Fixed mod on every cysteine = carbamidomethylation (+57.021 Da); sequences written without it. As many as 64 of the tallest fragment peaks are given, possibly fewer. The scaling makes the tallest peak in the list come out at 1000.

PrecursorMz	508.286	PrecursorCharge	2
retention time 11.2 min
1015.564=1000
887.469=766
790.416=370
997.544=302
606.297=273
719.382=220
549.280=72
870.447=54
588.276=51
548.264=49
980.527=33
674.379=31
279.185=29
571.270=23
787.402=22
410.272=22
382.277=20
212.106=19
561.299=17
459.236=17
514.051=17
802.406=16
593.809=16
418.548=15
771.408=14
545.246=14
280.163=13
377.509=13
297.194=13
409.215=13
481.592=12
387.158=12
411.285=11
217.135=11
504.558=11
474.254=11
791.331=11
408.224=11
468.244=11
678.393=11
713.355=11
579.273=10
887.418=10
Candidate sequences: {"KPALGPNYR": "99%"}
PTMs: none; Theoretical neutral mass: 1014.5611 Da; Intensity explained: 78%; Cleavages seen: 6 of 8; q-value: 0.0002; Measured neutral mass: 1014.557 Da
Explained peaks:
- 279.19: b3-H2O
- 280.16: b3-NH3
- 297.19: b3
- 382.28: a4
- 410.27: b4
- 549.28: y4
- 606.30: y5
- 678.39: b7
- 719.38: y6
- 790.42: y7
- 870.45: y8-NH3
- 887.47: y8
- 1015.56: parent

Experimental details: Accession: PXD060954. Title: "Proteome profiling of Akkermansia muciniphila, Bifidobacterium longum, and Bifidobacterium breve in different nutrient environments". The biological source of the sample is Akkermansia muciniphila ATCC BAA-835. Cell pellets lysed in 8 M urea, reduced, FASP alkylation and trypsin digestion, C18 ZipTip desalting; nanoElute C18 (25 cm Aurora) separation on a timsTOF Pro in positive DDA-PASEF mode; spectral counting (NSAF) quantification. Digest: trypsin. Instrument of acquisition: timsTOF Pro.